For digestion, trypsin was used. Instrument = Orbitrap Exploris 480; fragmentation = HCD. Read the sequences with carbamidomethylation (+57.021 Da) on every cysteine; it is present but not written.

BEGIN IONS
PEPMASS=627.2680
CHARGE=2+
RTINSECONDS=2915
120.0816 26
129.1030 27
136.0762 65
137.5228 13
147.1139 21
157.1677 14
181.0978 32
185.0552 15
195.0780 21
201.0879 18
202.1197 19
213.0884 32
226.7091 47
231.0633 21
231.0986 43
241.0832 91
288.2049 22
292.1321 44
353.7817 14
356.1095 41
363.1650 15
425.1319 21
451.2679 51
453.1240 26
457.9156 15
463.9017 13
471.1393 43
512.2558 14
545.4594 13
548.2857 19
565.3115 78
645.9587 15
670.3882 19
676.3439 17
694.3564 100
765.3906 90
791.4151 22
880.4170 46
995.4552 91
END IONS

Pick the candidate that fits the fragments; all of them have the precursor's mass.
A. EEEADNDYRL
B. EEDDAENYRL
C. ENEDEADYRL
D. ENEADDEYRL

B, EEDDAENYRL.

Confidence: high, 99%
Peak assignments:
288.2049  y2
451.2679  y3
565.3115  y4
694.3564  y5
765.3906  y6
880.4170  y7
995.4552  y8
548.2857  y4-NH3
676.3439  y5-H2O
241.0832  b2-H2O
356.1095  b3-H2O
471.1393  b4-H2O
231.0986  a2
201.0879  internal AE
231.0633  internal DD
136.0762  immonium Y